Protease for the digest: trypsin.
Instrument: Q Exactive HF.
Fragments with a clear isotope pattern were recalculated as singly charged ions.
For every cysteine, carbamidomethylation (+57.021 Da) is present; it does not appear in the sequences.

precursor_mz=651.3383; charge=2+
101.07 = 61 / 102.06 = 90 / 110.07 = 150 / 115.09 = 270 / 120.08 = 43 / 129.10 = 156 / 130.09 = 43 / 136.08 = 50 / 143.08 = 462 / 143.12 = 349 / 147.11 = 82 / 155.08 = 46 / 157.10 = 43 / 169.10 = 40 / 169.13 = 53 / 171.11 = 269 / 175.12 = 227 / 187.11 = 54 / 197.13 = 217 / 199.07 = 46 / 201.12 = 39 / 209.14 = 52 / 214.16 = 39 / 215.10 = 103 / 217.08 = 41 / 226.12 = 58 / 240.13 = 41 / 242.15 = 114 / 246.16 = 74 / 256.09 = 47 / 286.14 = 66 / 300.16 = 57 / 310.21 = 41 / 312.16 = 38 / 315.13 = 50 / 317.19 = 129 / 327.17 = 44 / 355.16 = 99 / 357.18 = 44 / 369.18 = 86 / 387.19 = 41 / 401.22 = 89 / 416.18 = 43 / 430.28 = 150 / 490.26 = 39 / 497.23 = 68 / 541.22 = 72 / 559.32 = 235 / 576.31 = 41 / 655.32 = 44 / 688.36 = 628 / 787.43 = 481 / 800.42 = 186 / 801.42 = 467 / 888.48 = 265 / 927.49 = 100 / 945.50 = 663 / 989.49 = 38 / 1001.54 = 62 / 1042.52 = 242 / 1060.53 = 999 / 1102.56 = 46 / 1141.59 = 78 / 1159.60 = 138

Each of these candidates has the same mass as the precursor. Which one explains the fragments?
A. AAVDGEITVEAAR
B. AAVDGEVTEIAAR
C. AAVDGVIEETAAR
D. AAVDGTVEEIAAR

Answer: D
Per candidate, the matched b and y ions number 10 for A, 12 for B, 10 for C and 14 for D.

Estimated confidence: firm, 99%
Labelled peaks:
mz,ion
102.06,immonium E
115.09,a2
143.08,b2
143.12,AV-CO internal
171.11,AV internal
175.12,y1
187.11,VD-CO internal
201.12,TV internal
214.16,a3
215.10,VD internal
242.15,b3
246.16,y2
286.14,AVD internal
317.19,y3
357.18,b4
387.19,GTVE internal
430.28,y4
497.23,b6-H2O
559.32,y5
688.36,y6
787.43,y7
888.48,y8
927.49,y9-H2O
945.50,y9
1042.52,y10-H2O
1060.53,y10
1141.59,y11-H2O
1159.60,y11